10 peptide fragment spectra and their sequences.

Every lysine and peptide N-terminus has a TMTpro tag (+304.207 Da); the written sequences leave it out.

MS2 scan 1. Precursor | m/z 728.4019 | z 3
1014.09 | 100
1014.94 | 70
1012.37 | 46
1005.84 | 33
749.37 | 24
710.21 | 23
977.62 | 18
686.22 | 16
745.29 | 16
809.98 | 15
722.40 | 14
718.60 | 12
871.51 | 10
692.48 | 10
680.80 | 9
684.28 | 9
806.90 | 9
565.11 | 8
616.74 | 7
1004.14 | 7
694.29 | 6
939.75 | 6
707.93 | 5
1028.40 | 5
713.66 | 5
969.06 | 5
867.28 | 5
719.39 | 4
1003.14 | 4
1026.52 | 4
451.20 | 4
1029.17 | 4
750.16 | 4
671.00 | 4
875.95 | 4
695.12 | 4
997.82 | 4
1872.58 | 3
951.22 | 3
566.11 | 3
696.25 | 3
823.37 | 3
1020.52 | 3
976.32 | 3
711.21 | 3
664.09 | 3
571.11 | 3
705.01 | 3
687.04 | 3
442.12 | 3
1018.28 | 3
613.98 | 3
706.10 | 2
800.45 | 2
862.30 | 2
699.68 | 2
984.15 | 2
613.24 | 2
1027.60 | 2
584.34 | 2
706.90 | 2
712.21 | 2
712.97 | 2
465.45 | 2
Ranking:
* HEDNKQEENK: very high, 99%
Peak annotations:
1014.09 | 100 [?]
1014.94 | 70 [?]
1012.37 | 46 [?]
1005.84 | 33 [?]
749.37 | 24 [y7(2+)]
710.21 | 23 [?]
977.62 | 18 [?]
686.22 | 16 [b3]
745.29 | 16 [b7(2+)]
809.98 | 15 [b8(2+)]
722.40 | 14 [precursor-H2O(3+)]
718.60 | 12 [?]
871.51 | 10 [y9(2+)]
692.48 | 10 [y6(2+)]
680.80 | 9 [b6(2+)]
684.28 | 9 [?]
806.90 | 9 [y8(2+)]
565.11 | 8 [y2]
616.74 | 7 [b5(2+)]
1004.14 | 7 [?]
694.29 | 6 [y3]
939.75 | 6 [?]
707.93 | 5 [?]
1028.40 | 5 [?]
713.66 | 5 [?]
969.06 | 5 [?]
867.28 | 5 [?]
719.39 | 4 [?]
1003.14 | 4 [?]
1026.52 | 4 [?]
451.20 | 4 [y1]
1029.17 | 4 [?]
750.16 | 4 [?]
671.00 | 4 [?]
875.95 | 4 [?]
695.12 | 4 [?]
997.82 | 4 [?]
1872.58 | 3 [?]
951.22 | 3 [y5]
566.11 | 3 [y2 M+1]
696.25 | 3 [?]
823.37 | 3 [y4]
1020.52 | 3 [?]
976.32 | 3 [?]
711.21 | 3 [?]
664.09 | 3 [?]
571.11 | 3 [b2]
705.01 | 3 [?]
687.04 | 3 [b3 M+1]
442.12 | 3 [b1]
1018.28 | 3 [?]
613.98 | 3 [?]
706.10 | 2 [?]
800.45 | 2 [b4]
862.30 | 2 [?]
699.68 | 2 [?]
984.15 | 2 [?]
613.24 | 2 [?]
1027.60 | 2 [?]
584.34 | 2 [?]
706.90 | 2 [?]
712.21 | 2 [?]
712.97 | 2 [?]
465.45 | 2 [?]

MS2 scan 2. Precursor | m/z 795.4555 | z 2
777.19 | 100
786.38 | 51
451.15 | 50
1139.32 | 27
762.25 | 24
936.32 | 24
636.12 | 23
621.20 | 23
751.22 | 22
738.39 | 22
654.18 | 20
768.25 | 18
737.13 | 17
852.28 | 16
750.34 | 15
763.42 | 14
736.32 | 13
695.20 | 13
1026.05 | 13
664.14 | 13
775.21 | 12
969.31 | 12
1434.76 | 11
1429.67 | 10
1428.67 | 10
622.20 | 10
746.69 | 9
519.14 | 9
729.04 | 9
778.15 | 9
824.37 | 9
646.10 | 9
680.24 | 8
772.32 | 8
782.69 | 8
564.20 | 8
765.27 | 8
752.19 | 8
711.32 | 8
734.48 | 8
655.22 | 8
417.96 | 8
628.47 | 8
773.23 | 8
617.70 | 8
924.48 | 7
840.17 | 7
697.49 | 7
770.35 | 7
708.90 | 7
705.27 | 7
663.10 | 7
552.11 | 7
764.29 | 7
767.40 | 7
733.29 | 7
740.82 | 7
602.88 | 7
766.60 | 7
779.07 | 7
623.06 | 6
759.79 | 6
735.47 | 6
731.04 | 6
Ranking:
* VDFADSVTK: very high, 98%
Peak annotations:
777.19 | 100 [?]
786.38 | 51 [precursor-H2O(2+)]
451.15 | 50 [y1]
1139.32 | 27 [b8]
762.25 | 24 [?]
936.32 | 24 [?]
636.12 | 23 [?]
621.20 | 23 [?]
751.22 | 22 [?]
738.39 | 22 [y4]
654.18 | 20 [?]
768.25 | 18 [?]
737.13 | 17 [b4]
852.28 | 16 [b5]
750.34 | 15 [?]
763.42 | 14 [?]
736.32 | 13 [?]
695.20 | 13 [?]
1026.05 | 13 [?]
664.14 | 13 [?]
775.21 | 12 [?]
969.31 | 12 [?]
1434.76 | 11 [?]
1429.67 | 10 [?]
1428.67 | 10 [?]
622.20 | 10 [?]
746.69 | 9 [?]
519.14 | 9 [b2]
729.04 | 9 [?]
778.15 | 9 [?]
824.37 | 9 [?]
646.10 | 9 [?]
680.24 | 8 [?]
772.32 | 8 [?]
782.69 | 8 [?]
564.20 | 8 [?]
765.27 | 8 [?]
752.19 | 8 [?]
711.32 | 8 [?]
734.48 | 8 [?]
655.22 | 8 [?]
417.96 | 8 [?]
628.47 | 8 [?]
773.23 | 8 [?]
617.70 | 8 [?]
924.48 | 7 [y6]
840.17 | 7 [?]
697.49 | 7 [?]
770.35 | 7 [?]
708.90 | 7 [?]
705.27 | 7 [?]
663.10 | 7 [?]
552.11 | 7 [y2]
764.29 | 7 [?]
767.40 | 7 [?]
733.29 | 7 [?]
740.82 | 7 [?]
602.88 | 7 [?]
766.60 | 7 [?]
779.07 | 7 [?]
623.06 | 6 [?]
759.79 | 6 [?]
735.47 | 6 [?]
731.04 | 6 [?]

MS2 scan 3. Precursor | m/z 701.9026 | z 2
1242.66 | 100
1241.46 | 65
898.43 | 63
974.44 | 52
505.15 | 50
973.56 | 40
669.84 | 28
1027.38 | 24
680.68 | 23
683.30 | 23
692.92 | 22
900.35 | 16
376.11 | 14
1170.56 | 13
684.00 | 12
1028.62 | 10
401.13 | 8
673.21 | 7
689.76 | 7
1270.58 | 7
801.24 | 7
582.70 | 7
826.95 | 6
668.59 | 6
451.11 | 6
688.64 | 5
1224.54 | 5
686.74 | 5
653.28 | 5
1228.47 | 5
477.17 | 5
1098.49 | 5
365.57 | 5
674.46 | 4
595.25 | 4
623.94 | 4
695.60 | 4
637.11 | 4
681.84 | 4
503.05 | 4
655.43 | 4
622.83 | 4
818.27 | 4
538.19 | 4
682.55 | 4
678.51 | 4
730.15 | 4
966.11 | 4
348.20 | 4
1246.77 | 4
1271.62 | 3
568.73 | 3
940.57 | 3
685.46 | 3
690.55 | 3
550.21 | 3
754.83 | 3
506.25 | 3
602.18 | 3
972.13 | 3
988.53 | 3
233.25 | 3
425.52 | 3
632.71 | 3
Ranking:
* AEPQAVQSLR: very high, 99%
Peak annotations:
1242.66 | 100 [?]
1241.46 | 65 [?]
898.43 | 63 [y8]
974.44 | 52 [?]
505.15 | 50 [b2]
973.56 | 40 [?]
669.84 | 28 [?]
1027.38 | 24 [y9]
680.68 | 23 [?]
683.30 | 23 [?]
692.92 | 22 [precursor-H2O(2+)]
900.35 | 16 [b6]
376.11 | 14 [b1]
1170.56 | 13 [?]
684.00 | 12 [?]
1028.62 | 10 [?]
401.13 | 8 [?]
673.21 | 7 [y6]
689.76 | 7 [?]
1270.58 | 7 [?]
801.24 | 7 [?]
582.70 | 7 [?]
826.95 | 6 [?]
668.59 | 6 [?]
451.11 | 6 [?]
688.64 | 5 [?]
1224.54 | 5 [?]
686.74 | 5 [?]
653.28 | 5 [?]
1228.47 | 5 [b9]
477.17 | 5 [a2]
1098.49 | 5 [b8-NH3]
365.57 | 5 [?]
674.46 | 4 [?]
595.25 | 4 [?]
623.94 | 4 [?]
695.60 | 4 [?]
637.11 | 4 [?]
681.84 | 4 [?]
503.05 | 4 [y4]
655.43 | 4 [?]
622.83 | 4 [?]
818.27 | 4 [?]
538.19 | 4 [?]
682.55 | 4 [?]
678.51 | 4 [?]
730.15 | 4 [b4]
966.11 | 4 [?]
348.20 | 4 [a1]
1246.77 | 4 [?]
1271.62 | 3 [?]
568.73 | 3 [?]
940.57 | 3 [?]
685.46 | 3 [?]
690.55 | 3 [?]
550.21 | 3 [?]
754.83 | 3 [?]
506.25 | 3 [b2 M+1]
602.18 | 3 [?]
972.13 | 3 [?]
988.53 | 3 [?]
233.25 | 3 [?]
425.52 | 3 [?]
632.71 | 3 [?]

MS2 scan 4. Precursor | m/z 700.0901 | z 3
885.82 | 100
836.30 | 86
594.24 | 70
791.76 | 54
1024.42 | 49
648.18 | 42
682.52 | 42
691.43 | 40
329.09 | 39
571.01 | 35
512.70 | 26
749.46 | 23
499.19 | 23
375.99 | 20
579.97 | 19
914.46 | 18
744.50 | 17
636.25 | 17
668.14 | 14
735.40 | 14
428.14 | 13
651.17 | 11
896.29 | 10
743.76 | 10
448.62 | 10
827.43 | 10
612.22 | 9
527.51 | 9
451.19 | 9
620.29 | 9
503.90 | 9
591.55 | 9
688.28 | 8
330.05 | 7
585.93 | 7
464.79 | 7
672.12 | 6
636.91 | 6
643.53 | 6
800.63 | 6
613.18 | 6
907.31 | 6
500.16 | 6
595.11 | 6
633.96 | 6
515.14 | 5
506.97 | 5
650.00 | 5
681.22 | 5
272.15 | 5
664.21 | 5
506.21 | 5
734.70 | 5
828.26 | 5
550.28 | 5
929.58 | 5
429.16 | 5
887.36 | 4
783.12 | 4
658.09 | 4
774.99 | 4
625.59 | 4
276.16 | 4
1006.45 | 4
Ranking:
* IQIVGLTELQSLAVGPR: high, 90%
Peak annotations:
885.82 | 100 [b14(2+)]
836.30 | 86 [b13(2+)]
594.24 | 70 [y6-H2O]
791.76 | 54 [?]
1024.42 | 49 [?]
648.18 | 42 [?]
682.52 | 42 [?]
691.43 | 40 [b10-H2O(2+)]
329.09 | 39 [y3]
571.01 | 35 [b8-H2O(2+)]
512.70 | 26 [?]
749.46 | 23 [?]
499.19 | 23 [y5]
375.99 | 20 [?]
579.97 | 19 [b8(2+)]
914.46 | 18 [b15(2+)]
744.50 | 17 [?]
636.25 | 17 [b9(2+)]
668.14 | 14 [?]
735.40 | 14 [?]
428.14 | 13 [y4]
651.17 | 11 [?]
896.29 | 10 [?]
743.76 | 10 [b11(2+)]
448.62 | 10 [?]
827.43 | 10 [y8]
612.22 | 9 [y6]
527.51 | 9 [?]
451.19 | 9 [?]
620.29 | 9 [?]
503.90 | 9 [?]
591.55 | 9 [?]
688.28 | 8 [?]
330.05 | 7 [?]
585.93 | 7 [y11(2+)]
464.79 | 7 [?]
672.12 | 6 [?]
636.91 | 6 [?]
643.53 | 6 [?]
800.63 | 6 [b12(2+)]
613.18 | 6 [?]
907.31 | 6 [?]
500.16 | 6 [y5 M+1]
595.11 | 6 [y6-H2O M+1]
633.96 | 6 [?]
515.14 | 5 [?]
506.97 | 5 [?]
650.00 | 5 [?]
681.22 | 5 [y7-H2O]
272.15 | 5 [y2]
664.21 | 5 [?]
506.21 | 5 [?]
734.70 | 5 [?]
828.26 | 5 [y8 M+1]
550.28 | 5 [?]
929.58 | 5 [?]
429.16 | 5 [y4 M+1]
887.36 | 4 [?]
783.12 | 4 [?]
658.09 | 4 [?]
774.99 | 4 [?]
625.59 | 4 [?]
276.16 | 4 [?]
1006.45 | 4 [?]

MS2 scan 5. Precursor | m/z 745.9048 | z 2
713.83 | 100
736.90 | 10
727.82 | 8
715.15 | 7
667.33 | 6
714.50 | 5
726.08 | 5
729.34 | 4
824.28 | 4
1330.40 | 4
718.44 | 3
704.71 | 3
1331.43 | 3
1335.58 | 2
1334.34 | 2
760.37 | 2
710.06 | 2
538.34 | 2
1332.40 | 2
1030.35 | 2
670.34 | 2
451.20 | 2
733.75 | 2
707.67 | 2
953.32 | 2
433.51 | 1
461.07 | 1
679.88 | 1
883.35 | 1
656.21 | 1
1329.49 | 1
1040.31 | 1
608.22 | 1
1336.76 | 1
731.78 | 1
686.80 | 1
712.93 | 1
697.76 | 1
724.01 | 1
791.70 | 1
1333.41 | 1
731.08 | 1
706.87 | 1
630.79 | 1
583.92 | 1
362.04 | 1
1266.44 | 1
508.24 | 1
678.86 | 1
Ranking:
* GVM(ox)TDESK: high, 90%
Peak annotations:
713.83 | 100 [?]
736.90 | 10 [precursor-H2O(2+)]
727.82 | 8 [?]
715.15 | 7 [?]
667.33 | 6 [y3]
714.50 | 5 [?]
726.08 | 5 [?]
729.34 | 4 [?]
824.28 | 4 [b5]
1330.40 | 4 [?]
718.44 | 3 [?]
704.71 | 3 [?]
1331.43 | 3 [?]
1335.58 | 2 [?]
1334.34 | 2 [?]
760.37 | 2 [?]
710.06 | 2 [?]
538.34 | 2 [?]
1332.40 | 2 [?]
1030.35 | 2 [?]
670.34 | 2 [?]
451.20 | 2 [?]
733.75 | 2 [?]
707.67 | 2 [?]
953.32 | 2 [?]
433.51 | 1 [?]
461.07 | 1 [?]
679.88 | 1 [?]
883.35 | 1 [?]
656.21 | 1 [?]
1329.49 | 1 [?]
1040.31 | 1 [?]
608.22 | 1 [?]
1336.76 | 1 [?]
731.78 | 1 [?]
686.80 | 1 [?]
712.93 | 1 [?]
697.76 | 1 [?]
724.01 | 1 [?]
791.70 | 1 [?]
1333.41 | 1 [?]
731.08 | 1 [?]
706.87 | 1 [?]
630.79 | 1 [?]
583.92 | 1 [?]
362.04 | 1 [?]
1266.44 | 1 [?]
508.24 | 1 [?]
678.86 | 1 [?]

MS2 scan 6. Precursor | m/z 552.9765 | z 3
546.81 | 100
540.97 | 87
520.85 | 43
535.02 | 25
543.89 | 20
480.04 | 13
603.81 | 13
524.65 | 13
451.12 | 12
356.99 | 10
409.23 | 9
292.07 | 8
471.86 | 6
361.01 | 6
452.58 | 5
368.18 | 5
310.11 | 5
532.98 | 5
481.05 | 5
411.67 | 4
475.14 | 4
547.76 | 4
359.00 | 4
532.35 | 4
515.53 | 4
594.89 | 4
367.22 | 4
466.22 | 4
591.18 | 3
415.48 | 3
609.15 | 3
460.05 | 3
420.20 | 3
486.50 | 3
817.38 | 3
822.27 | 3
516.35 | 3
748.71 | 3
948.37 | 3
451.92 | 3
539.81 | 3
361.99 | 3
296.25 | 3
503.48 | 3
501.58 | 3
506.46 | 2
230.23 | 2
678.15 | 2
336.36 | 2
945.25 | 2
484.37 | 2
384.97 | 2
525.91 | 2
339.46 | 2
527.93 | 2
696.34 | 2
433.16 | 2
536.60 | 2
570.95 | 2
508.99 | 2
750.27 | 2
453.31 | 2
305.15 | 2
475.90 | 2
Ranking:
* QQQQSGSGTK: very high, 98%
Peak annotations:
546.81 | 100 [precursor-H2O(3+)]
540.97 | 87 [?]
520.85 | 43 [?]
535.02 | 25 [?]
543.89 | 20 [?]
480.04 | 13 [?]
603.81 | 13 [b9(2+) or y9-H2O(2+)]
524.65 | 13 [b7(2+)]
451.12 | 12 [y1]
356.99 | 10 [?]
409.23 | 9 [b4(2+)]
292.07 | 8 [?]
471.86 | 6 [?]
361.01 | 6 [?]
452.58 | 5 [?]
368.18 | 5 [?]
310.11 | 5 [?]
532.98 | 5 [?]
481.05 | 5 [?]
411.67 | 4 [?]
475.14 | 4 [?]
547.76 | 4 [?]
359.00 | 4 [?]
532.35 | 4 [?]
515.53 | 4 [?]
594.89 | 4 [?]
367.22 | 4 [?]
466.22 | 4 [?]
591.18 | 3 [?]
415.48 | 3 [?]
609.15 | 3 [?]
460.05 | 3 [?]
420.20 | 3 [?]
486.50 | 3 [?]
817.38 | 3 [b4]
822.27 | 3 [?]
516.35 | 3 [?]
748.71 | 3 [?]
948.37 | 3 [?]
451.92 | 3 [y1 M+1]
539.81 | 3 [?]
361.99 | 3 [?]
296.25 | 3 [?]
503.48 | 3 [?]
501.58 | 3 [?]
506.46 | 2 [?]
230.23 | 2 [?]
678.15 | 2 [?]
336.36 | 2 [?]
945.25 | 2 [?]
484.37 | 2 [?]
384.97 | 2 [?]
525.91 | 2 [?]
339.46 | 2 [?]
527.93 | 2 [?]
696.34 | 2 [y4]
433.16 | 2 [?]
536.60 | 2 [?]
570.95 | 2 [?]
508.99 | 2 [?]
750.27 | 2 [?]
453.31 | 2 [?]
305.15 | 2 [?]
475.90 | 2 [?]

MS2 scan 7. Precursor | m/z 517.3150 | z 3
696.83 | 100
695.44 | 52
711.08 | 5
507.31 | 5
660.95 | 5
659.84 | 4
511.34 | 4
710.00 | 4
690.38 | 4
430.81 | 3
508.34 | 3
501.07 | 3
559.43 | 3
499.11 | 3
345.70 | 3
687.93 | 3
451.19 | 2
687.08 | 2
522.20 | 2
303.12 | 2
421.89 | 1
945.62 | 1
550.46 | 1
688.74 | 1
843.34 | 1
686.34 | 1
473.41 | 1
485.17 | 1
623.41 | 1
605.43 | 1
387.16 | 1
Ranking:
* GSRPASPAAK: high, 90%
Peak annotations:
696.83 | 100 [?]
695.44 | 52 [?]
711.08 | 5 [?]
507.31 | 5 [?]
660.95 | 5 [?]
659.84 | 4 [?]
511.34 | 4 [precursor-H2O(3+)]
710.00 | 4 [?]
690.38 | 4 [y4]
430.81 | 3 [b6(2+)]
508.34 | 3 [?]
501.07 | 3 [?]
559.43 | 3 [?]
499.11 | 3 [?]
345.70 | 3 [y4(2+)]
687.93 | 3 [?]
451.19 | 2 [?]
687.08 | 2 [?]
522.20 | 2 [?]
303.12 | 2 [?]
421.89 | 1 [?]
945.62 | 1 [?]
550.46 | 1 [?]
688.74 | 1 [?]
843.34 | 1 [?]
686.34 | 1 [?]
473.41 | 1 [?]
485.17 | 1 [?]
623.41 | 1 [?]
605.43 | 1 [?]
387.16 | 1 [?]

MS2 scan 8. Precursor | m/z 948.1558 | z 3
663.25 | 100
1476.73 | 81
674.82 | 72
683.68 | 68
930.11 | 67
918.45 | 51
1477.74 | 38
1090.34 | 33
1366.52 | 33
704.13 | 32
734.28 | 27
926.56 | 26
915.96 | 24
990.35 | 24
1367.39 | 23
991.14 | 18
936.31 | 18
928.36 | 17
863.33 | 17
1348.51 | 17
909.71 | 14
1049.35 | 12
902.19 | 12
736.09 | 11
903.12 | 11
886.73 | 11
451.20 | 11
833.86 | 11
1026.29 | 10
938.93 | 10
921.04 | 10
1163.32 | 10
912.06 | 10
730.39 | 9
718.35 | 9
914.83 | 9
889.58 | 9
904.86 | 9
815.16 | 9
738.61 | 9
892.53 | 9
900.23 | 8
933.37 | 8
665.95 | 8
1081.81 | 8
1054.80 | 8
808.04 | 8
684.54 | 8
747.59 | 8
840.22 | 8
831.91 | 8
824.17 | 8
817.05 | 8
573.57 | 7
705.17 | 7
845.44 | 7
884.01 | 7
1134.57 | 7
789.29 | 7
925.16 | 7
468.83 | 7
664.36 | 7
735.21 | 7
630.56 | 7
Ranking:
* TLAQAM(ox)LNNAQPDQYEAPDK: very high, 99%
Peak annotations:
663.25 | 100 [y3]
1476.73 | 81 [b11]
674.82 | 72 [b10(2+)]
683.68 | 68 [y9(2+)]
930.11 | 67 [?]
918.45 | 51 [b6-H2O]
1477.74 | 38 [b11 M+1]
1090.34 | 33 [b17(2+)]
1366.52 | 33 [y9]
704.13 | 32 [?]
734.28 | 27 [y4]
926.56 | 26 [?]
915.96 | 24 [?]
990.35 | 24 [b15(2+)]
1367.39 | 23 [y9 M+1]
991.14 | 18 [?]
936.31 | 18 [b6]
928.36 | 17 [?]
863.33 | 17 [y5]
1348.51 | 17 [b10 or y9-H2O]
909.71 | 14 [?]
1049.35 | 12 [b7]
902.19 | 12 [?]
736.09 | 11 [?]
903.12 | 11 [?]
886.73 | 11 [?]
451.20 | 11 [y1]
833.86 | 11 [?]
1026.29 | 10 [y6]
938.93 | 10 [?]
921.04 | 10 [?]
1163.32 | 10 [?]
912.06 | 10 [?]
730.39 | 9 [?]
718.35 | 9 [b4]
914.83 | 9 [?]
889.58 | 9 [?]
904.86 | 9 [?]
815.16 | 9 [?]
738.61 | 9 [b11(2+) or y10-H2O(2+)]
892.53 | 9 [?]
900.23 | 8 [?]
933.37 | 8 [?]
665.95 | 8 [b10-H2O(2+)]
1081.81 | 8 [?]
1054.80 | 8 [b16(2+)]
808.04 | 8 [?]
684.54 | 8 [?]
747.59 | 8 [y10(2+)]
840.22 | 8 [y12(2+)]
831.91 | 8 [?]
824.17 | 8 [?]
817.05 | 8 [?]
573.57 | 7 [?]
705.17 | 7 [?]
845.44 | 7 [?]
884.01 | 7 [?]
1134.57 | 7 [?]
789.29 | 7 [b5]
925.16 | 7 [?]
468.83 | 7 [?]
664.36 | 7 [y3 M+1]
735.21 | 7 [y4 M+1]
630.56 | 7 [?]

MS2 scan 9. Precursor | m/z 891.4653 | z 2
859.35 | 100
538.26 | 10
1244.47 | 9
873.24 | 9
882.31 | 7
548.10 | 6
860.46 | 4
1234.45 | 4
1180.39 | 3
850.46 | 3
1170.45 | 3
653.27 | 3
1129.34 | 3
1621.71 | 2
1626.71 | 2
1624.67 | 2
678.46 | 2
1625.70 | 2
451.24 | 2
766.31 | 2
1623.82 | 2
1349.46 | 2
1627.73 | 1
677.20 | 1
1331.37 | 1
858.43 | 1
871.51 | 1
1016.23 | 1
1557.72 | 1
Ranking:
* QDSSM(ox)FLDSK: very high, 99%
Peak annotations:
859.35 | 100 [?]
538.26 | 10 [y2]
1244.47 | 9 [b8]
873.24 | 9 [?]
882.31 | 7 [precursor-H2O(2+)]
548.10 | 6 [b2]
860.46 | 4 [?]
1234.45 | 4 [y8]
1180.39 | 3 [?]
850.46 | 3 [?]
1170.45 | 3 [?]
653.27 | 3 [y3]
1129.34 | 3 [?]
1621.71 | 2 [?]
1626.71 | 2 [?]
1624.67 | 2 [?]
678.46 | 2 [?]
1625.70 | 2 [?]
451.24 | 2 [y1]
766.31 | 2 [y4]
1623.82 | 2 [?]
1349.46 | 2 [?]
1627.73 | 1 [?]
677.20 | 1 [?]
1331.37 | 1 [?]
858.43 | 1 [?]
871.51 | 1 [?]
1016.23 | 1 [?]
1557.72 | 1 [?]

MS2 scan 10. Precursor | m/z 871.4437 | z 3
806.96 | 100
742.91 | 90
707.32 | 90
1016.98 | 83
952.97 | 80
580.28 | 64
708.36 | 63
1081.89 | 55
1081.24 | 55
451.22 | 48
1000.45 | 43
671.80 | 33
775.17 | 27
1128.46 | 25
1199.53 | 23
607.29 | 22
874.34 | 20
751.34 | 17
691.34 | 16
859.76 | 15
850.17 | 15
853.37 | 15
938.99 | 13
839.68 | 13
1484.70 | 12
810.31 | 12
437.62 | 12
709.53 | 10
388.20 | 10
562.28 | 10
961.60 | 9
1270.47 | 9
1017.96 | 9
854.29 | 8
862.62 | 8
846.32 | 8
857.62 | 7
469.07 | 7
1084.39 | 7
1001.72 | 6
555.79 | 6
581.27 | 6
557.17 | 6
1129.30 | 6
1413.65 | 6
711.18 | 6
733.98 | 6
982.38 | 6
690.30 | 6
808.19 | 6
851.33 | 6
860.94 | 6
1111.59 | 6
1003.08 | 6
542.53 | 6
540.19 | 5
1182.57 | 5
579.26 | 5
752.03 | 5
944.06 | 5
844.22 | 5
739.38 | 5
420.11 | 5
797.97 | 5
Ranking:
* DHAM(ox)VPLEEAAQEYQEK: very high, 99%
Peak annotations:
806.96 | 100 [b12(2+)]
742.91 | 90 [b11(2+)]
707.32 | 90 [b10(2+)]
1016.98 | 83 [b15(2+)]
952.97 | 80 [b14(2+)]
580.28 | 64 [y2]
708.36 | 63 [y3]
1081.89 | 55 [b16(2+)]
1081.24 | 55 [?]
451.22 | 48 [y1]
1000.45 | 43 [y5]
671.80 | 33 [b9(2+)]
775.17 | 27 [b4]
1128.46 | 25 [y6]
1199.53 | 23 [y7]
607.29 | 22 [b8(2+)]
874.34 | 20 [b5]
751.34 | 17 [?]
691.34 | 16 [y3-NH3 or y9-H2O(2+)]
859.76 | 15 [?]
850.17 | 15 [?]
853.37 | 15 [y4-H2O]
938.99 | 13 [?]
839.68 | 13 [?]
1484.70 | 12 [b11]
810.31 | 12 [?]
437.62 | 12 [b5(2+)]
709.53 | 10 [y3 M+1]
388.20 | 10 [b4(2+)]
562.28 | 10 [y2-H2O]
961.60 | 9 [?]
1270.47 | 9 [y8]
1017.96 | 9 [?]
854.29 | 8 [y4-H2O M+1]
862.62 | 8 [b13-H2O(2+)]
846.32 | 8 [a5]
857.62 | 7 [?]
469.07 | 7 [?]
1084.39 | 7 [b7]
1001.72 | 6 [?]
555.79 | 6 [?]
581.27 | 6 [y2 M+1]
557.17 | 6 [b2]
1129.30 | 6 [y6 M+1]
1413.65 | 6 [b10]
711.18 | 6 [?]
733.98 | 6 [b11-H2O(2+)]
982.38 | 6 [y5-H2O]
690.30 | 6 [y3-H2O]
808.19 | 6 [?]
851.33 | 6 [?]
860.94 | 6 [?]
1111.59 | 6 [?]
1003.08 | 6 [?]
542.53 | 6 [?]
540.19 | 5 [?]
1182.57 | 5 [y7-NH3]
579.26 | 5 [?]
752.03 | 5 [?]
944.06 | 5 [b14-H2O(2+)]
844.22 | 5 [?]
739.38 | 5 [?]
420.11 | 5 [b1]
797.97 | 5 [b12-H2O(2+)]

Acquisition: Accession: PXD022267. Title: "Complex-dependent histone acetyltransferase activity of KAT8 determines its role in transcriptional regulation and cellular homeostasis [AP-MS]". Sample origin: Homo sapiens. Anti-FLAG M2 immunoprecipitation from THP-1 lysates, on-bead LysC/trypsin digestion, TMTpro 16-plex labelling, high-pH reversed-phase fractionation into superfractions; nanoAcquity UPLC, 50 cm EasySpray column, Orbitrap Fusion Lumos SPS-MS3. Experimental condition: strain: THP-1; material: cells, anti-FLAG immunoprecipitate; treatment: anti-FLAG pull-down; mixed bait: parental, FLAG-KANSL2, FLAG-KANSL3, FLAG-KAT8. The proteins had been digested by trypsin. Precursors were fragmented using CID; instrument: Orbitrap Fusion Lumos. Fragment m/z values are accurate only to about 0.5.